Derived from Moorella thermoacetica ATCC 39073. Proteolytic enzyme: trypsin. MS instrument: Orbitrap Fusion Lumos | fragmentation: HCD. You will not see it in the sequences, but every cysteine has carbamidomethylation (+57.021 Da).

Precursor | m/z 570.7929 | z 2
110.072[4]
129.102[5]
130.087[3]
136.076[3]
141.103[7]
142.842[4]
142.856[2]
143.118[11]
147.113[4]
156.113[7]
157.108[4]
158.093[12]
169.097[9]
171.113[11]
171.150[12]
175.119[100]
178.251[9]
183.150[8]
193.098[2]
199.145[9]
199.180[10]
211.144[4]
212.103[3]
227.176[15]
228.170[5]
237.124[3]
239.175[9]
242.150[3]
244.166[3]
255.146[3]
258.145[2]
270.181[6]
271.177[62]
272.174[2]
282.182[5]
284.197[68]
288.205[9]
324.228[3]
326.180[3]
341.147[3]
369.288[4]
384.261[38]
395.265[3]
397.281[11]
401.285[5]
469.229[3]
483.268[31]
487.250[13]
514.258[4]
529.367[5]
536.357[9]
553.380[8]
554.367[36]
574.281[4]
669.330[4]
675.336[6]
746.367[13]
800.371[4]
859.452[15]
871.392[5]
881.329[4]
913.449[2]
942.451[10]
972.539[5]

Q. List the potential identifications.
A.
* VVAAMADPNPR (90%)

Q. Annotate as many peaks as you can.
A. 157.108 y1-H2O, 158.093 y1-NH3, 171.150 a2, 175.119 y1, 199.145 b2, 242.150 int. VAA, 255.146 y2-NH3, 270.181 b3, 272.174 y2, 483.268 y4, 669.330 y6, 800.371 y7, 942.451 y9
Probably co-isolated: APILATSPNEK (2+, m/z 570.82): 147.113 y1, 169.097 b2, 282.182 b3, 395.265 b4, 487.250 y4, 574.281 y5, 675.336 y6, 746.367 y7, 859.452 y8, 972.539 y9